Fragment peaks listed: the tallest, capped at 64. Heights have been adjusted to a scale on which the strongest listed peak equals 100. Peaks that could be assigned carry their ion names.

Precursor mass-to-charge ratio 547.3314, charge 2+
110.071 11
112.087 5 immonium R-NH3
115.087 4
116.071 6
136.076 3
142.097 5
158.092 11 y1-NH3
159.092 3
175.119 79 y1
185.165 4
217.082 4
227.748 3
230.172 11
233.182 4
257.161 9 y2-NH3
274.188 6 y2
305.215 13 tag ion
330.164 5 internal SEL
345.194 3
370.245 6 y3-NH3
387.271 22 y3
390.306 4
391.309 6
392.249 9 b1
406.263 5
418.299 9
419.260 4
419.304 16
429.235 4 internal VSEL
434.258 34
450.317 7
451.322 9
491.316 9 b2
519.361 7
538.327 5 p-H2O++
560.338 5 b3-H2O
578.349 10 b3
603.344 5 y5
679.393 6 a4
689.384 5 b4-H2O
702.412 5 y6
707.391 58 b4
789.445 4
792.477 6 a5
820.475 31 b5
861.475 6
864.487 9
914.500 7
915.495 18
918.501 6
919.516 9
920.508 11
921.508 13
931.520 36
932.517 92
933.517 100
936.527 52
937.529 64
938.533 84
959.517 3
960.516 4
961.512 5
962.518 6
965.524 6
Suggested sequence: [+304.2071]-SVSELVR - near certain, 99%
Calculated mass: 1092.6464 Da
Mass error: +1.7 ppm
Share of listed intensity explained: 31%
Cleavages seen: 6 of 6
Organism: Homo sapiens
Termini: one end was not made by the enzyme
Residues whose order the peaks leave open: none

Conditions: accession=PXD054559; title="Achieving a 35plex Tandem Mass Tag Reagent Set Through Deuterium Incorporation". Organism of origin: Homo sapiens. The study extends TMTpro isobaric tagging to a 35-plex set by adding deuterium-containing reporter variants, normalising non-deuterated and deuterated channels as separate sub-plexes joined by a bridge channel. The approach was applied to compare protein expression between human cell lines and to a cysteine chemoproteomics experiment for compounds binding Pin1 cysteine-113. Enzyme used for proteolysis: trypsin. MS/MS fragmentation: HCD.